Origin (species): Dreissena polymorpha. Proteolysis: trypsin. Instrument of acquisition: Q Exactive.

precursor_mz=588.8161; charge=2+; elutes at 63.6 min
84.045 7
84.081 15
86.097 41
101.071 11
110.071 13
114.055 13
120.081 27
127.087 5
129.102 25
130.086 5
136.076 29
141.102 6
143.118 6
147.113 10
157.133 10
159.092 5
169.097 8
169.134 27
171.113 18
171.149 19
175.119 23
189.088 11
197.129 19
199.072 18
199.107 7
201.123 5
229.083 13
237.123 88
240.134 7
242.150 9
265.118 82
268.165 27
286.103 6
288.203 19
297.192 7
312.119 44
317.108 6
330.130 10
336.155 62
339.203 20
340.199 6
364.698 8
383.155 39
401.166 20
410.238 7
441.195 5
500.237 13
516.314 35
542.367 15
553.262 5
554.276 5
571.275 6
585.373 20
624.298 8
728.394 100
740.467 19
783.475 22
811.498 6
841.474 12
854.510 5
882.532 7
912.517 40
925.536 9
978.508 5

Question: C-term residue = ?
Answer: Residue: arginine (R).

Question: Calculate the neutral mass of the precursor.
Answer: Neutral mass = 2 × (m/z − 1.00728) = 1175.618 Da.

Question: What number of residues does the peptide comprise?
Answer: Number of residues: 10.

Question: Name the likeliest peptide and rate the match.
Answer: TYAIPDVELR
P(correct): 99%
Other contenders: none found

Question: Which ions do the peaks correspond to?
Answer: 175.119 is y1; 288.203 is y2; 516.314 is y4; 728.394 is y6; 364.698 is y6²⁺; 841.474 is y7; 912.517 is y8; 265.118 is b2; 336.155 is b3; 237.123 is a2; 441.195 is int PDVE; 84.045 is Imm-E-H2O; 86.097 is Imm-L/I; 136.076 is Imm-Y

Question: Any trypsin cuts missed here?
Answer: None present.